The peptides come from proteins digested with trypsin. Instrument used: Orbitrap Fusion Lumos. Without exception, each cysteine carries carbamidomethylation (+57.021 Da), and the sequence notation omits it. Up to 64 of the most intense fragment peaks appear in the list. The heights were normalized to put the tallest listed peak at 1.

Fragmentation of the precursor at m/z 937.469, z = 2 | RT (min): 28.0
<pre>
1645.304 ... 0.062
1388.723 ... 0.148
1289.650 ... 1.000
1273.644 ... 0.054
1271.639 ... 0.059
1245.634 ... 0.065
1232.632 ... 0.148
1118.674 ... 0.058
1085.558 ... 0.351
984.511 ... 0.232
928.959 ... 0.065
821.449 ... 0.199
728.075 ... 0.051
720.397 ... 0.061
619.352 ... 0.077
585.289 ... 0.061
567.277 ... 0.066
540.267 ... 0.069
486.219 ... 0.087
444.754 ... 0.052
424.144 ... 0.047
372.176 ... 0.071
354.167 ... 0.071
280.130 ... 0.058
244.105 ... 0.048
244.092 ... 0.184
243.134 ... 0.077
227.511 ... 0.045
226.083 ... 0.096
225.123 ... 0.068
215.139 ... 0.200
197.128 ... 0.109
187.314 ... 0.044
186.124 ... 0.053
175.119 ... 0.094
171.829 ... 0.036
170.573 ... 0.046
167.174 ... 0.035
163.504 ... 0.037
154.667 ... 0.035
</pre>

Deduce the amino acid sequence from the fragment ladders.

The precursor ion (m/z 937.469, charge 2+) has a neutral mass of 1872.923 Da.

Take water plus a proton (19.018) as the start and read the y series from the C-terminus:
y1 175.119: +156.101 = R
y? 619.352: +444.233 = a stretch of undetermined residues
y? 720.397: +101.045 = T
y? 821.449: +101.052 = T
y? 984.511: +163.062 = Y
y? 1085.558: +101.047 = T
y? 1232.632: +147.074 = F
y? 1289.650: +57.018 = G
y? 1388.723: +99.073 = V
Last y -> MH+ (whole peptide): 485.21 = a stretch of undetermined residues

b-ion series, N-terminus onward, starting at 1.007 (a proton):
b2 243.134: +242.127 = a gap (could be E + L/I, or K + N, in either order)
b3 372.176: +129.042 = E
b4 486.219: +114.043 = N
b5 585.289: +99.070 = V

These singly charged ions give only part of the sequence: [gap 242.127]ENVGFTYTT[gap 444.233]R.

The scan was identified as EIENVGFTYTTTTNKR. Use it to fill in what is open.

242.127 Da is EI, whose residues add up to 242.127.
444.233 Da is TTNK, whose residues add up to 444.233.
Whole peptide: calculated 1872.922 Da, measured 1872.923.

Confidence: 99%
Marked peaks: y1 (175.119), a2 (215.139), b2-H2O (225.123), internal EN-H2O (226.083), b2 (243.134), internal EN (244.092), b3-H2O (354.167), b3 (372.176), b4 (486.219), b5-H2O (567.277), b5 (585.289), y5 (619.352), y6 (720.397), y7 (821.449), precursor-NH3²⁺ (928.959), y8 (984.511), y9 (1085.558), y10 (1232.632), y11-H2O (1271.639), y11 (1289.650), y12 (1388.723)